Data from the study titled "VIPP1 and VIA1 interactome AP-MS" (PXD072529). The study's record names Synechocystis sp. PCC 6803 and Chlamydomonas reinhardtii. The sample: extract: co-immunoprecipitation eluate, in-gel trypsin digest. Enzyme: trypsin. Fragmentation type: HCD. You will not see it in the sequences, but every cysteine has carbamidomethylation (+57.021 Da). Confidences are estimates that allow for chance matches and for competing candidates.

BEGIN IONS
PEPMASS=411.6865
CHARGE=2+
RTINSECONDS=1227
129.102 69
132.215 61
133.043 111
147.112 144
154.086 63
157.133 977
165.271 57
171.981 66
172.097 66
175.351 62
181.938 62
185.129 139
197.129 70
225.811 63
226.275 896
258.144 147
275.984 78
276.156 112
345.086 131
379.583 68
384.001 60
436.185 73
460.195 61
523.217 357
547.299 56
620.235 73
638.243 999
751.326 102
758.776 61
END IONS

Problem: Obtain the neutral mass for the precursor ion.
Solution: The m/z less the proton mass (1.00728), all multiplied by 2, is 821.358 Da.

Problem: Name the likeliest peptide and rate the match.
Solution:
  ALDSCEK: 99%

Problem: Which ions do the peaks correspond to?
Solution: 147.112: y1, 276.156: y2, 436.185: y3, 523.217: y4, 638.243: y5, 751.326: y6, 185.129: b2, 129.102: y1-H2O, 258.144: y2-H2O, 620.235: y5-H2O, 157.133: a2, 133.043: Imm-C(cam)